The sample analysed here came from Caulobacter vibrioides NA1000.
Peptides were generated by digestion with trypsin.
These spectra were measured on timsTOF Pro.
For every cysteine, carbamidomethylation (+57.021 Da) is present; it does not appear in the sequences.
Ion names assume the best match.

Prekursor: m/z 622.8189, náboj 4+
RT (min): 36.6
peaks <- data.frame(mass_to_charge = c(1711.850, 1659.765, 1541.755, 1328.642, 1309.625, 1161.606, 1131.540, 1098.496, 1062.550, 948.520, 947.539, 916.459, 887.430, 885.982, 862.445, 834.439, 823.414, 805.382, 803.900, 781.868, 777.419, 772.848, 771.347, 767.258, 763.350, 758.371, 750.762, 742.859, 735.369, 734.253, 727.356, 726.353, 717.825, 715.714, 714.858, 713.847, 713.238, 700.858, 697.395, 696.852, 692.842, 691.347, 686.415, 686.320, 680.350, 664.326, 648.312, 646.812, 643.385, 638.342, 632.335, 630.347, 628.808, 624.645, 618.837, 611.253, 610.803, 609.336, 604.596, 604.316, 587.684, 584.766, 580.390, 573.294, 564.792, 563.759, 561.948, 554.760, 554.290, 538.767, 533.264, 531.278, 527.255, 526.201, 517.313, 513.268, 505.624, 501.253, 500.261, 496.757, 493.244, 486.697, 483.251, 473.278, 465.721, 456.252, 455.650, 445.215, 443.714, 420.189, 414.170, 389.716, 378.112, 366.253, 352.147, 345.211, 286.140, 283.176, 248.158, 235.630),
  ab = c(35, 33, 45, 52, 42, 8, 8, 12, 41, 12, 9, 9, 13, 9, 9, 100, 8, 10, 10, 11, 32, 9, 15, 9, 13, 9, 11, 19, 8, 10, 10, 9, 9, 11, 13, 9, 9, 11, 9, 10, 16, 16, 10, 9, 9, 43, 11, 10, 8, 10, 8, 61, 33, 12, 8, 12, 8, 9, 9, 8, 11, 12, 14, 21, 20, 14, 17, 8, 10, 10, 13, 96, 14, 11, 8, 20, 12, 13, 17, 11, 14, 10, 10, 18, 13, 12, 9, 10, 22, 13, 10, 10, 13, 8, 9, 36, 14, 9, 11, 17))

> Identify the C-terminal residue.
Lysine, symbol K.

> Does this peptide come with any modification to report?
No, there is none to report.

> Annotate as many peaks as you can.
y2 +TK 248.158, y3 +P 345.211, y5 +GE 531.278, y6 +V 630.347, y7 +F 777.419, y8 +G 834.439, y10 +DL 1062.550, y11 +V 1161.606, b4 473.278, b8++ 443.714, b9++ +I 500.261, b11++ +EQ 628.808, b12++ +A 664.326, b14 +VD 1541.755, b16 +LG 1711.850, y5-H2O 513.268, b4-NH3 456.252, b12-H2O 1309.625, internal AVD 286.140

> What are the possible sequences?
TKKDPDSNIEQAVDLGFVGEPTK
Confidence: 99%

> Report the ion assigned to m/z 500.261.
The ion b9++ gives the peak at m/z 500.261; it corresponds to the first 9 residues (TKKDPDSNI), charge 2+.

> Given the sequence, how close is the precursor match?
Using the theoretical m/z of 622.8196, one obtains an error of -1.1 ppm.

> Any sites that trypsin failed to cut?
2 (after K2 and K3).